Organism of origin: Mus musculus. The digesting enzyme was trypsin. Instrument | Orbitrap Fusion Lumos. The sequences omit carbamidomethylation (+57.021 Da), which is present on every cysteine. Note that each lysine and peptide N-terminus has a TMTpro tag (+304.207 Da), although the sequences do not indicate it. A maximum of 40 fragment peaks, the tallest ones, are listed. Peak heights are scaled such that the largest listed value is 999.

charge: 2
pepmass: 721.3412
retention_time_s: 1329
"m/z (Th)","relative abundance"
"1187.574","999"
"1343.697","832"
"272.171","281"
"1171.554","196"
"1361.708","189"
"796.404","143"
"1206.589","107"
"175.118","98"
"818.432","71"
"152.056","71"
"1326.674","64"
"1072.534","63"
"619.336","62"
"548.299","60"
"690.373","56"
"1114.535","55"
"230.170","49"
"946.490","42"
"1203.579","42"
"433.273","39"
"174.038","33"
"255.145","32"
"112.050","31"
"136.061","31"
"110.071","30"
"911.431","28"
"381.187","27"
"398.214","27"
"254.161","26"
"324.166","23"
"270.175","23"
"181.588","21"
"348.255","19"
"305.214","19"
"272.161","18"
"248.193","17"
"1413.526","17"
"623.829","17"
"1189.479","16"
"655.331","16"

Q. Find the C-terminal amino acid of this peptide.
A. Arginine [R].

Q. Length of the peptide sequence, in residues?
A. 10 residues long.

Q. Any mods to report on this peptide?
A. Modified: yes (phosphorylation on S8).

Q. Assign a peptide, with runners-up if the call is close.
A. QDAAQQGS[Phospho]PR
Conf.: confident
Other contenders: nothing close

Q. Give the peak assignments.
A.
175.118 y1
254.161 y2-H2O
255.145 y2-NH3
272.171 y2
305.214 whole tag
398.214 y4-H3PO4
433.273 b1
548.299 b2
619.336 b3
690.373 b4
796.404 y8-H3PO4
818.432 b5
911.431 y9-H3PO4
946.490 b6
1072.534 b8-H3PO4

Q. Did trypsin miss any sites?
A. Missed cleavages: none.

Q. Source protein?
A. Treslin (Ticrr, Q8BQ33), residues 1524 to 1533.

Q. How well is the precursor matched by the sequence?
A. Calculated m/z 721.3414 implies an error of -0.3 ppm.